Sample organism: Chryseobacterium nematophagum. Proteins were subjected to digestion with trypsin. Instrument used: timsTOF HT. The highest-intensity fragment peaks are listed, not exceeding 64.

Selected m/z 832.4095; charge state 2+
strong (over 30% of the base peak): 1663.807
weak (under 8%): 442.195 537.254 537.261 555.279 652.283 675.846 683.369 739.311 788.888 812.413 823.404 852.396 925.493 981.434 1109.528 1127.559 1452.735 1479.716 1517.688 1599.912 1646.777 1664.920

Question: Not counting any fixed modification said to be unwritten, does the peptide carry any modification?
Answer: Modifications to report: none.

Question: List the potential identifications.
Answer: SPEQLKELSDMMQK - 99%

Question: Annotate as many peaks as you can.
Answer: b_4 at 442.195; y_4 at 537.254; b_5-H2O at 537.261; b_5 at 555.279; y_5 at 652.283; y_11^2+ at 675.846; b_6 at 683.369; y_6 at 739.311; y_13^2+ at 788.888; b_7 at 812.413; precursor-H2O^2+ at 823.404; y_7 at 852.396; b_8 at 925.493; y_8 at 981.434; y_9 at 1109.528; b_10 at 1127.559; y_12 at 1479.716; b_13 at 1517.688; precursor at 1663.807

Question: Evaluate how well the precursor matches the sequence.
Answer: m/z (calc) = 832.4051; error = +5.3 ppm.

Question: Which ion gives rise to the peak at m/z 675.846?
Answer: That's y_11^2+ at m/z 675.846, in other words the last 11 residues (QLKELSDMMQK), charge 2+.